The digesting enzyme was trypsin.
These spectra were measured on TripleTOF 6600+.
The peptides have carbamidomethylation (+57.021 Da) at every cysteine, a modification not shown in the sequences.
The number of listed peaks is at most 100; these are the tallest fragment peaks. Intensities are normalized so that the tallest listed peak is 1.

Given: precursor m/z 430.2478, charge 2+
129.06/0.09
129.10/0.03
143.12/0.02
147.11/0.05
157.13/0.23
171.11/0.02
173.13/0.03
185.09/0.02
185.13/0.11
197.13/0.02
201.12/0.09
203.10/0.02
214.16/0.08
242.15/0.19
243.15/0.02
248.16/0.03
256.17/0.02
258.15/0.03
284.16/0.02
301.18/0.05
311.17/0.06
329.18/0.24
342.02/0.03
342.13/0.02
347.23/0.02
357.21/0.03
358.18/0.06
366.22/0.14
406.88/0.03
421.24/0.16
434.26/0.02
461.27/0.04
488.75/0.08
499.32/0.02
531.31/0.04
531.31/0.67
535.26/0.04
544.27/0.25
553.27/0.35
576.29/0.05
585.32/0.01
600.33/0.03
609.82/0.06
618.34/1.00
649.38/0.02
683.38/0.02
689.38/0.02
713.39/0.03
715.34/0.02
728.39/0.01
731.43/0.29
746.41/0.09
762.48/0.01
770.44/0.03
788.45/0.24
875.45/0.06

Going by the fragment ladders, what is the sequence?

The neutral mass calculated from the precursor m/z 430.2478 and charge 2+ is 858.481 Da.

y ladder, starting at 19.018 for water plus a proton, read from the C-terminus:
y1 147.11: +128.09 = K
y2 248.16: +101.05 = T
y3 347.23: +99.07 = V
y4 434.26: +87.03 = S
y5 531.31: +97.05 = P
y6 618.34: +87.03 = S
y7 731.43: +113.09 = L/I
y8 788.45: +57.02 = G
From: last y ion; to: whole peptide (MH+); difference: 71.04 = A

Beginning at a proton (1.007), read the b ions from the N-terminus:
b? 129.06: +128.05 = a gap (could be Q, or A + G, in either order)
b? 242.15: +113.09 = L/I
b? 329.18: +87.03 = S
b? 713.39: +384.21 = an unassigned stretch
What is left from the last b ion to MH+ less water: 128.09 = K

So the match is AGLSPSVTK, and its mass works out to 858.481 Da. The steps do not tell L from I, so the letters chosen there are not shown by the ladders.

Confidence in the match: 0.99
Ions assigned:
618.34,y6
531.31,y5
731.43,y7
329.18,b4
788.45,y8
242.15,b3
421.24,p-H2O(2+)
366.22,y7(2+)
201.12,internal LS
129.06,b2
214.16,a3
311.17,b4-H2O
147.11,y1
301.18,a4
258.15,internal GLS
600.33,y6-H2O
248.16,y2
713.39,b8
129.10,y1-H2O
357.21,y7-H2O(2+)
173.13,internal LS-CO
770.44,y8-H2O
171.11,internal GL
434.26,y4
185.09,internal SP
143.12,internal GL-CO
284.16,internal PSV
347.23,y3